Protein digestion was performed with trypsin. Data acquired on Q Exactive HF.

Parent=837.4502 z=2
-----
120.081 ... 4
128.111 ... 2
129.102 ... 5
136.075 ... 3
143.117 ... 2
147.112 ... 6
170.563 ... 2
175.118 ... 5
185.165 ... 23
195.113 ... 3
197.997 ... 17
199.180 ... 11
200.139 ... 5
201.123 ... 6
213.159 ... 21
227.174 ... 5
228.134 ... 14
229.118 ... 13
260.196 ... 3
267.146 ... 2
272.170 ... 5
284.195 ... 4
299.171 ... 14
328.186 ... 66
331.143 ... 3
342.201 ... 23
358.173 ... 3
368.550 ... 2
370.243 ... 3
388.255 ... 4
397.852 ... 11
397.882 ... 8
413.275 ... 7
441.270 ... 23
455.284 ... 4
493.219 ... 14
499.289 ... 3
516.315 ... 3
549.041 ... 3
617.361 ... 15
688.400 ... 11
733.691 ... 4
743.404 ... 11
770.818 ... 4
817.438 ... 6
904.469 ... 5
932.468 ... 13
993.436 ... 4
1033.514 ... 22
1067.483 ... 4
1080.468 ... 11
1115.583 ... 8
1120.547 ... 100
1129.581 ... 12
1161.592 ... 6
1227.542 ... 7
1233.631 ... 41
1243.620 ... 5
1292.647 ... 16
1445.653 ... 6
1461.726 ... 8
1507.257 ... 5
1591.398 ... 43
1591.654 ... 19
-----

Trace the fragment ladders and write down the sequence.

Given a precursor m/z of 837.4502 and a charge of 2+, the neutral mass equals 1672.886 Da.

In the y series, reading runs from the C-terminus and begins at water plus a proton (19.018):
y1 147.112: +128.094 = K
y2 260.196: +113.084 = L/I
y3 388.255: +128.059 = Q
y4 516.315: +128.060 = Q
y5 617.361: +101.046 = T
y6 688.400: +71.039 = A
y7 817.438: +129.038 = E
y8 932.468: +115.030 = D
y9 1033.514: +101.046 = T
y10 1120.547: +87.033 = S
y11 1233.631: +113.084 = L/I
Whole peptide (MH+) minus the last y ion: 440.26 = an unresolved gap

b ions read from the N-terminal end; the starting point is a proton (1.007):
b2 213.159: +212.152 = perhaps L/I + V (order unknown)
b3 328.186: +115.027 = D
b4 441.270: +113.084 = L/I

So far the sequence reads {212.152}DLLSTDEATQQLK, with masses in place of the unread parts. L is written for L/I.

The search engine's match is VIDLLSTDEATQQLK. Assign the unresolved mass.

212.152: VI, 212.152 by calculation
The whole peptide comes to 1672.888 Da, against 1672.886 measured.

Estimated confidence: 0.99
Peaks accounted for: y1 +K = 147.112 | y2 +L = 260.196 | y3 +Q = 388.255 | y4 +Q = 516.315 | y5 +T = 617.361 | y6 +A = 688.400 | y7 +E = 817.438 | y8 +D = 932.468 | y9 +T = 1033.514 | y10 +S = 1120.547 | y11 +L = 1233.631 | b2 +VI = 213.159 | b3 +D = 328.186 | b4 +L = 441.270 | y1-H2O = 129.102 | y3-H2O = 370.243 | y4-NH3 = 499.289 | a2 = 185.165 | a4 = 413.275 | int. LL-CO = 199.180 | int. LS = 201.123 | int. LL = 227.174 | int. ID = 229.118 | int. IDL = 342.201 | int. TQQ = 358.173 | int. IDLL = 455.284
Another precursor seems to contribute: NLAFFSTNAVDGTC[+57.0215]R/2 at m/z 836.89, with y1 = 175.118 | b2 = 228.134 | b3 = 299.171 | y4 = 493.219 | y9 = 993.436 | y10 = 1080.468 | y11 = 1227.542 | y13 = 1445.653